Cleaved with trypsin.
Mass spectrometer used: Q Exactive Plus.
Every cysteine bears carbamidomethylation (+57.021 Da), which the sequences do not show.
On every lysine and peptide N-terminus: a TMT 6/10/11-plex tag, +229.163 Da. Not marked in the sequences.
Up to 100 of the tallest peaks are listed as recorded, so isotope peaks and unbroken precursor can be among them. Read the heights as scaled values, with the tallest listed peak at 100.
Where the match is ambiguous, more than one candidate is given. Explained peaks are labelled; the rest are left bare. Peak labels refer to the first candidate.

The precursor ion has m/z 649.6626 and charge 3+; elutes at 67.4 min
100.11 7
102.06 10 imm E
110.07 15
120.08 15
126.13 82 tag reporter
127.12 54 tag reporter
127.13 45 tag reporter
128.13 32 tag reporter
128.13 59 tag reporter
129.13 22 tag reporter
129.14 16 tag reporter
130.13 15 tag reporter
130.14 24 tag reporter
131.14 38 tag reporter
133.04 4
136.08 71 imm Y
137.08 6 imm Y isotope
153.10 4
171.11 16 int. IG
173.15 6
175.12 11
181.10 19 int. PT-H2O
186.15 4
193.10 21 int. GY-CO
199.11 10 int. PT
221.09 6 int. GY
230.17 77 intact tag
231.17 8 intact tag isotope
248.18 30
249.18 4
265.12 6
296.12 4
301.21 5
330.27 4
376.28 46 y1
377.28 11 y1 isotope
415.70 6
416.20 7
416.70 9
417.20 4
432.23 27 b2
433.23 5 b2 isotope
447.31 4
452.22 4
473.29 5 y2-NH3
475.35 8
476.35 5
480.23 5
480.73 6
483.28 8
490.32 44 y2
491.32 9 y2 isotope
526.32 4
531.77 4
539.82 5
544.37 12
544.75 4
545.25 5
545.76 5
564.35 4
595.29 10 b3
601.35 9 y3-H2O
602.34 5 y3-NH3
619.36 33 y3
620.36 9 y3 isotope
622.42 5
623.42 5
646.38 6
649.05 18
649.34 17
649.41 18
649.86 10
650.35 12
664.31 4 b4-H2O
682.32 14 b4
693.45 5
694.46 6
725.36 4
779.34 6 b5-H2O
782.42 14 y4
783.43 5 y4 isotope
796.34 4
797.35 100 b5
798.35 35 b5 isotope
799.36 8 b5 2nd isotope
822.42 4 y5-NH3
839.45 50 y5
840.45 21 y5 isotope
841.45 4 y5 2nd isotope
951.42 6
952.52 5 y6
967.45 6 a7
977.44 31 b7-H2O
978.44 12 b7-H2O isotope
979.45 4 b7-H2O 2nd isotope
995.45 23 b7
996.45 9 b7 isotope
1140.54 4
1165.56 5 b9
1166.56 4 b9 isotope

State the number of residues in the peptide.
Residues: 13.

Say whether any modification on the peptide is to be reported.
No.

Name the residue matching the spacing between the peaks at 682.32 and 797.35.
Gap: 115.03 | Match: aspartate (D) | Residue mass: 115.03

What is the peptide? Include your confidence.
1. SDYSDPTIGYENK | confident, 99%

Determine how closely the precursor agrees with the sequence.
The calculated m/z equals 649.6631; accordingly, the error equals -0.8 ppm.

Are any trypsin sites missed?
None were missed.